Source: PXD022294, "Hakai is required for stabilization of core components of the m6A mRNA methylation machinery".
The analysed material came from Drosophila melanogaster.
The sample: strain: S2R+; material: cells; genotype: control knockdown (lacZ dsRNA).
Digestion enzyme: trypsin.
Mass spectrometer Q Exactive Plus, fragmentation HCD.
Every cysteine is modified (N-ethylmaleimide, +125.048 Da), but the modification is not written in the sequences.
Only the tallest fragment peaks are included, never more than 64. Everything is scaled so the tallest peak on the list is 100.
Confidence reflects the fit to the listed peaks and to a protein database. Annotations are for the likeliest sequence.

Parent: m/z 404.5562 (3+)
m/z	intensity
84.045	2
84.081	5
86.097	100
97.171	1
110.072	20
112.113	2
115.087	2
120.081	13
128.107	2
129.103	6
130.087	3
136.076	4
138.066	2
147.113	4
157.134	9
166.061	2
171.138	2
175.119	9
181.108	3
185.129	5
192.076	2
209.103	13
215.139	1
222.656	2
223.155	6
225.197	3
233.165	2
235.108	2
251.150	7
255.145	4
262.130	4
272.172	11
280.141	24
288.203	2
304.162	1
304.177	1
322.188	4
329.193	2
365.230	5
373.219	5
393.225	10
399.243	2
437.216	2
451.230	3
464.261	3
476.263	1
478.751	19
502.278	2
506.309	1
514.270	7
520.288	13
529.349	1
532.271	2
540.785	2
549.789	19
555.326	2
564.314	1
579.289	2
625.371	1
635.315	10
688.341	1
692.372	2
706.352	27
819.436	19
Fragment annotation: 86.10 = imm L/I, 706.35 = y(6), 280.14 = int(AAH), 110.07 = imm H, 478.75 = y(8)(2+), 819.44 = y(7), 549.79 = y(10)(2+), 209.10 = int(AH), 120.08 = imm F, 520.29 = y(4), 272.17 = y(2), 635.32 = y(5), 393.23 = b(4), 157.13 = a(2), 175.12 = y(1), 514.27 = y(9)(2+), 251.15 = int(HI), 223.16 = int(HI-CO), 185.13 = b(2), 365.23 = a(4), 373.22 = y(3), 322.19 = int(AHI), 255.15 = y(2)-NH3, 181.11 = int(AH-CO), 692.37 = b(7), 437.22 = int(HIAD), 502.28 = y(4)-H2O, 540.79 = y(10)-H2O(2+), 688.34 = y(6)-H2O, 506.31 = b(5)
Peptide: IAAHIADFTPR
Confidence: high, 99%
Elemental formula: C55H86N16O15; Calculated mass: 1210.6459 Da; Share of listed intensity explained: 83%; Bond coverage: 10 of 10; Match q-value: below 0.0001; Order not fixed by the main ion series: none